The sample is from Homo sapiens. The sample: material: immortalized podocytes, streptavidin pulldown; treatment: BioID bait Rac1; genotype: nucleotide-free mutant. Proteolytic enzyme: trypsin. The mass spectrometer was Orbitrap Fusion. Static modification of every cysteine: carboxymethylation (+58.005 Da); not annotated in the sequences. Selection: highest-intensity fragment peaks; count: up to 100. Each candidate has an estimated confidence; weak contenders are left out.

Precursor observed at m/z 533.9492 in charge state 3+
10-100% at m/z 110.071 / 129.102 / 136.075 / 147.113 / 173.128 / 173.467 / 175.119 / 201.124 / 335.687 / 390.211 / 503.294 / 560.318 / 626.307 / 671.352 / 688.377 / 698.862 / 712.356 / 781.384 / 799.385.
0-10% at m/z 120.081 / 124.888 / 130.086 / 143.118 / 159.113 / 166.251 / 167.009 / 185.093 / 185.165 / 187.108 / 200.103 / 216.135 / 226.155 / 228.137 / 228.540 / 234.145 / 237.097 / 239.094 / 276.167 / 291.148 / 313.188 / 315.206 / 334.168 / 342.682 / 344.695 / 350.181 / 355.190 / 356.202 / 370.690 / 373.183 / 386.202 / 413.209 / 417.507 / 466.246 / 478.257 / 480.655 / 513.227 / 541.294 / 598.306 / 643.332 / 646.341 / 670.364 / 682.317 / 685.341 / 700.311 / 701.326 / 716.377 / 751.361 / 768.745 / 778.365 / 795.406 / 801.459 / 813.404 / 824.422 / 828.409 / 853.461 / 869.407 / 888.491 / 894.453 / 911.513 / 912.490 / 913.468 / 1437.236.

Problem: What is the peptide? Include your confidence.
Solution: PKEEEVSLQGINTR - 0.98

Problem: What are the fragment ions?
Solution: y5 560.318, y6 688.377, y6-NH3 671.352, b7 799.385, internal SL-CO 173.128, y3 390.211, y1 175.119, y6-H2O++ 335.687, y4 503.294, b6 712.356, internal SL 201.124, y3-NH3 373.183, b2 226.155, y7 801.459, y2 276.167, y6-H2O 670.364, y8 888.491, y6++ 344.695, b8-H2O 894.453, internal VS-CO 159.113, internal VS 187.108, internal SLQG 386.202, internal IN 228.137

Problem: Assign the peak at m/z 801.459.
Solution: Ion y7 is the peak at m/z 801.459: the last 7 residues (LQGINTR), charge 1+.